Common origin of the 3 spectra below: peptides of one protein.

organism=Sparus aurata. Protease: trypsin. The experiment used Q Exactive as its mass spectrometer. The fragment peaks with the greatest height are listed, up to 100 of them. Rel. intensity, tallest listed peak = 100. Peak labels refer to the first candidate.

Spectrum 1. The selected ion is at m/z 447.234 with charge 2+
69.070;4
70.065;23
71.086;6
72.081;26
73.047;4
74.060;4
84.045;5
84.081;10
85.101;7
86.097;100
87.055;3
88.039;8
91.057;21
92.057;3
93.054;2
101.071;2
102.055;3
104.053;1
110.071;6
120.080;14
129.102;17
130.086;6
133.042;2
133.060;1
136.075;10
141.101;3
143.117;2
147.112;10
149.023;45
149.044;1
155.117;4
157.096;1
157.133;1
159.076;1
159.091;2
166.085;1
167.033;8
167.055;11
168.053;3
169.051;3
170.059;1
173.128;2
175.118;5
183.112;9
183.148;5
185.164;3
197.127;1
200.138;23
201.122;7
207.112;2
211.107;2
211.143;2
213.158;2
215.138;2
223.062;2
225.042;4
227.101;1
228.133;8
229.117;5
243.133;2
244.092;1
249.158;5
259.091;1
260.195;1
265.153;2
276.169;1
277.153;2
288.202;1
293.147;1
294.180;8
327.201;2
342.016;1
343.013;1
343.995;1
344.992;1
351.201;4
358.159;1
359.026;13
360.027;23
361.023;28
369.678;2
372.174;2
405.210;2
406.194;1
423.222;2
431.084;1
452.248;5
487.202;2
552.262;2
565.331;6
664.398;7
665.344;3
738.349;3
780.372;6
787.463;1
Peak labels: 84.045 is immonium E-H2O, 84.081 is immonium K-NH3, 86.097 is immonium L/I, 88.039 is immonium D, 102.055 is immonium E, 120.080 is immonium F, 129.102 is y1-H2O, 130.086 is y1-NH3, 147.112 is y1, 201.122 is a2, 211.107 is b2-H2O, 229.117 is b2, 276.169 is y2-H2O, 277.153 is y2-NH3, 294.180 is y2, 358.159 is internal-DLE, 372.174 is internal-LEE, 405.210 is y3-H2O, 406.194 is y3-NH3, 423.222 is y3, 487.202 is internal-DLEE, 552.262 is y4, 665.344 is y5, 780.372 is y6
Peptide candidates:
- IDLEEFK (confidence 0.99)

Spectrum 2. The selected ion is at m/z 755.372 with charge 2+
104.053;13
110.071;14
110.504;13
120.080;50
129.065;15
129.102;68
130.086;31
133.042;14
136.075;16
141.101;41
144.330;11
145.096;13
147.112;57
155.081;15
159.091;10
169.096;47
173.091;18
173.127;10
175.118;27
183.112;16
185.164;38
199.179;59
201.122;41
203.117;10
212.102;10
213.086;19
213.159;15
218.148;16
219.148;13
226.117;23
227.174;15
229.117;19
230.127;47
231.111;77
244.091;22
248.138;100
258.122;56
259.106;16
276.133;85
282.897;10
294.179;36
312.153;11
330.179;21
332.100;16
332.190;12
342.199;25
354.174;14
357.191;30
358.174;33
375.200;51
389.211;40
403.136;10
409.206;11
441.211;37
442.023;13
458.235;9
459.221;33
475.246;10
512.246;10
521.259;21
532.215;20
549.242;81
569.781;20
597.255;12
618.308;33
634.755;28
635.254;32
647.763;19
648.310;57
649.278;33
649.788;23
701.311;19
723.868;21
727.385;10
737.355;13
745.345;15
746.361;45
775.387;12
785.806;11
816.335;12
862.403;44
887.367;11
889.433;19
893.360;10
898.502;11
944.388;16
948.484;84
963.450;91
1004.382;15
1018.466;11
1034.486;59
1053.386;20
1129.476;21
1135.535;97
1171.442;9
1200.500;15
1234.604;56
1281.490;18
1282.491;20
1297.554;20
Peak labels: 120.080 is immonium F, 129.102 is y1-H2O, 130.086 is y1-NH3, 133.042 is immonium C(cam), 145.096 is internal-TA-CO, 147.112 is y1, 155.081 is internal-TA-H2O, 173.091 is internal-TA, 201.122 is y2-NH3, 218.148 is y2, 248.138 is a2, 258.122 is b2-H2O, 259.106 is b2-NH3, 276.133 is b2, 332.100 is internal-C(+57.02)GN, 332.190 is y3, 357.191 is b3-H2O, 358.174 is b3-NH3, 375.200 is b3, 389.211 is y4, 403.136 is internal-C(+57.02)GNA, 458.235 is b4-H2O, 459.221 is b4-NH3, 532.215 is y5-NH3, 549.242 is y5, 648.310 is y6, 745.345 is b7-H2O, 746.361 is p-H2O 2+, 862.403 is y8, 963.450 is y9, 1034.486 is y10, 1135.535 is y11, 1234.604 is y12
Peptide candidates:
- QFVTATDVVC(+57.02)GNAK (confidence 0.99)

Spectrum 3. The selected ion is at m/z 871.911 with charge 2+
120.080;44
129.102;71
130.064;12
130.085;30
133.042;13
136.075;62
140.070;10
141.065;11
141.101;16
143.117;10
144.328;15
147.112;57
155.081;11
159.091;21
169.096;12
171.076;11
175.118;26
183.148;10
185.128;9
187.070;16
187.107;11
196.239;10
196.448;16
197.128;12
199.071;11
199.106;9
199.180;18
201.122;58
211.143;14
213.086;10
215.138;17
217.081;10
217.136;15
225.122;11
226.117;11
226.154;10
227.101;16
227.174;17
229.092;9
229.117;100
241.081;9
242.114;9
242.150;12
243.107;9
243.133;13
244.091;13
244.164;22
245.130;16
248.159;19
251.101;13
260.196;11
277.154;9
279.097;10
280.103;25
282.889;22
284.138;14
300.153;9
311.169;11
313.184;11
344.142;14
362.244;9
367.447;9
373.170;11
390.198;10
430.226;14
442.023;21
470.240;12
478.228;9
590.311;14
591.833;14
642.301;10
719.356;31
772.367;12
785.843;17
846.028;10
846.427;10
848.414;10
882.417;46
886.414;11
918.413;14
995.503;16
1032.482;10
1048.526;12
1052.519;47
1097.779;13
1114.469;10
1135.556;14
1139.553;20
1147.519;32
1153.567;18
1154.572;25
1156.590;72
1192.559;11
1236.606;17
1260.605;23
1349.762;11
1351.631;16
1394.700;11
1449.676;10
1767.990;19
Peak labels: 129.102 is y1-H2O, 130.085 is y1-NH3, 136.075 is immonium Y, 147.112 is y1, 201.122 is a2, 229.117 is b2, 248.159 is y2, 344.142 is internal-EVD, 590.311 is y5, 719.356 is y6, 882.417 is y7, 995.503 is y8, 1052.519 is y9, 1135.556 is y10-H2O, 1153.567 is y10, 1154.572 is y10 iso1, 1236.606 is y11-CH4SO, 1351.631 is y12-CH4SO
Peptide candidates:
- VEVDM(+15.99)TGLYENDLTK (confidence 0.99)

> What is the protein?
Plastin-3 (LOC115568982, A0A671WPF7).

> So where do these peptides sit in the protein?
IDLEEFK (50-56), VEVDMTGLYENDLTK (305-319), QFVTATDVVCGNAK (335-348).

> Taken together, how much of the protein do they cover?
They cover 6% of the protein, 36 of its 612 residues.